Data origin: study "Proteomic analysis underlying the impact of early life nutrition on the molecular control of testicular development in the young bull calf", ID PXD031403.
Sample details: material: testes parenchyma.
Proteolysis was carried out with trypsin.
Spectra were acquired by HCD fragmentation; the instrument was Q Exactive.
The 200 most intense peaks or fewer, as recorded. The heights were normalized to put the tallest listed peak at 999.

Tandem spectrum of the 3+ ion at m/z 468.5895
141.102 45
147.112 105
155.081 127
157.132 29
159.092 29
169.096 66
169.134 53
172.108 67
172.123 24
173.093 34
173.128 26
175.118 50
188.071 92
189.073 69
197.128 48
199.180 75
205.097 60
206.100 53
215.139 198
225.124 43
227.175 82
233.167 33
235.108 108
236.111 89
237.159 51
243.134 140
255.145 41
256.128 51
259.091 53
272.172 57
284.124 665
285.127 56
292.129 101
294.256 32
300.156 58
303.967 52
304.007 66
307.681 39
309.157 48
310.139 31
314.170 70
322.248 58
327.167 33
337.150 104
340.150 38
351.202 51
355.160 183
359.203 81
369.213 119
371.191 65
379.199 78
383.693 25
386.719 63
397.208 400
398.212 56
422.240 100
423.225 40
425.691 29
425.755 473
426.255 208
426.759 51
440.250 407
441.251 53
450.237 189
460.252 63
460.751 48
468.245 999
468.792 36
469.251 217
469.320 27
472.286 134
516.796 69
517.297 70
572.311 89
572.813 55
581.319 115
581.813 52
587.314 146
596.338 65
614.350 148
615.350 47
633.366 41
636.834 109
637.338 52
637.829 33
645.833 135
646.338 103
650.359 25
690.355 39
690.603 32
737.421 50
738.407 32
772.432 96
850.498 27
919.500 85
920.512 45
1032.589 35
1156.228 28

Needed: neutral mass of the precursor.
That works out to 1402.747 Da: (m/z − 1.00728) × 3.

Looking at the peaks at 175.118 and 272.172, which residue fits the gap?
The residue mass of proline (P) is 97.053, which matches the gap of 97.054.

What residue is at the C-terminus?
R, arginine.

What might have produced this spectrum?
IEELFK(cam)DLSPR
Match confidence: fairly high, 90%

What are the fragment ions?
215.14 [a2], 587.31 [y5], 243.13 [b2], 645.83 [y10^2], 472.29 [y4], 581.32 [y9^2], 636.83 [y10-H2O^2], 646.34 [y10^2 M+1], 772.43 [y6], 572.31 [y9-H2O^2], 919.50 [y7], 359.20 [y3], 517.30 [y8^2 M+1], 516.80 [y8^2], 460.25 [y7^2], 386.72 [y6^2], 272.17 [y2], 572.81 [y9-H2O^2 M+1], 637.34 [y10-H2O^2 M+1], 175.12 [y1], 460.75 [y7^2 M+1], 225.12 [b2-H2O], 255.15 [y2-NH3], 1032.59 [y8]

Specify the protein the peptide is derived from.
Serpin A3-3 (SERPINA3-3, Q3ZEJ6), residues 186 to 196; it is shared, with other genes numbering 2.

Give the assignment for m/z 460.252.
The signal at m/z 460.252 is annotated y7^2: the last 7 residues (FKDLSPR), charge 2+.

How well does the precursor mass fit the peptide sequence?
The calculated m/z comes out at 468.5892, for an error of +0.7 ppm.